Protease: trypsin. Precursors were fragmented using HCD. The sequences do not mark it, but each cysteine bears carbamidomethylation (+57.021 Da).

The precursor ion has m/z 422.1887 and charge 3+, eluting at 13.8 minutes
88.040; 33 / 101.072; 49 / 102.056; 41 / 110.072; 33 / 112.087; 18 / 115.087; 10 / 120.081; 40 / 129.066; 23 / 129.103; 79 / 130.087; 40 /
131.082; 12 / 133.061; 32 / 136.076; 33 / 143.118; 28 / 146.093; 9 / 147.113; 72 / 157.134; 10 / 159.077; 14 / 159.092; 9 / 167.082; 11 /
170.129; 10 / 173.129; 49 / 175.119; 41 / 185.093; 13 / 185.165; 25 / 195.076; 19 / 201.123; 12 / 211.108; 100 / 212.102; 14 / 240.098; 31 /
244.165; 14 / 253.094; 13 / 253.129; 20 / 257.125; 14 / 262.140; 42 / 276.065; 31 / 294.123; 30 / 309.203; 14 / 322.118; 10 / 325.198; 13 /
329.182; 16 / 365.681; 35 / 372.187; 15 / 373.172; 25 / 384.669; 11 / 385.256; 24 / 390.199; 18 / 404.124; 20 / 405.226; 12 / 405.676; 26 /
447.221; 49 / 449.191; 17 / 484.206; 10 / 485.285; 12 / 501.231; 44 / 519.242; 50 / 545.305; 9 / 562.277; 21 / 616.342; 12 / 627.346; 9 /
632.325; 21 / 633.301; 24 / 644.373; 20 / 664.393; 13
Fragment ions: 147.113 [y1+]; 262.140 [y2+]; 390.199 [y3+]; 519.242 [y4+]; 632.325 [y5+]; 276.065 [b2+]; 404.124 [b3+]; 129.103 [y1-H2O+]; 130.087 [y1-NH3+]; 372.187 [y3-H2O+]; 373.172 [y3-NH3+]; 501.231 [y4-H2O+]; 88.040 [a1+]; 101.072 [Q immonium]; 102.056 [E immonium]
Leading candidate: DCQQTLEQDK
Chance of being right: 0.99
Modified residues: only the fixed ones; Molecular formula: C49H81N15O22S; Calculated monoisotopic mass: 1263.5401 Da; Precursor error: +3.3 ppm; Share of listed intensity explained: 36%; Bonds covered: 7 of 9; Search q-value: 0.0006